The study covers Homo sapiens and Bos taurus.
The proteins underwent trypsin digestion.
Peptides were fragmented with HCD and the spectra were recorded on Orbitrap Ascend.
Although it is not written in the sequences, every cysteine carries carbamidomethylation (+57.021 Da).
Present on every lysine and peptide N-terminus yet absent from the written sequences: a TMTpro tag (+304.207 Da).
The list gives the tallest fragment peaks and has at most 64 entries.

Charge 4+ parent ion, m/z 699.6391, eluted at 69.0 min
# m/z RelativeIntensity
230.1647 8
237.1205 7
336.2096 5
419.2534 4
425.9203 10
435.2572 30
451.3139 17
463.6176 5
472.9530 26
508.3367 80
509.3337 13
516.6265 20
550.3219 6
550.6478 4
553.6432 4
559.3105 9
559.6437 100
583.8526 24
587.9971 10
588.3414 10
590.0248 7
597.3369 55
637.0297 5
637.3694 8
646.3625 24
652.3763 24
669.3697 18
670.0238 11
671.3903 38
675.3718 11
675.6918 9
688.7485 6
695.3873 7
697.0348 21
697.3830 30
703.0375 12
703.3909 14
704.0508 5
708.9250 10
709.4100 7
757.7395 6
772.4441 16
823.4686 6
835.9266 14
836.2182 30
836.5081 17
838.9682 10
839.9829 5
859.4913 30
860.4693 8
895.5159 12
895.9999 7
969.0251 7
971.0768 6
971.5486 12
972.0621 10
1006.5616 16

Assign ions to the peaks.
[(559.6437, "b9+++"), (508.3367, "y2"), (597.3369, "b10+++"), (671.3903, "y3"), (435.2572, "b6+++"), (859.4913, "y5"), (472.9530, "b7+++"), (583.8526, "b5++"), (646.3625, "b11+++"), (652.3763, "b6++"), (516.6265, "b8+++"), (451.3139, "y1"), (772.4441, "y4"), (1006.5616, "y6"), (895.5159, "b10++"), (675.3718, "b12+++"), (838.9682, "b9++"), (708.9250, "b7++"), (969.0251, "b11++"), (695.3873, "precursor-NH3++++"), (336.2096, "y3++"), (419.2534, "b1")]

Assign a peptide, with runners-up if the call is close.
NVTKDHIMEIFSTYGK
Probability correct: 0.99
Not ruled out: none found

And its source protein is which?
RNA-binding protein with serine-rich domain 1 (RNPS1, Q15287, Homo sapiens), residues 171 to 186; the same sequence is also encoded elsewhere (other genes: 1).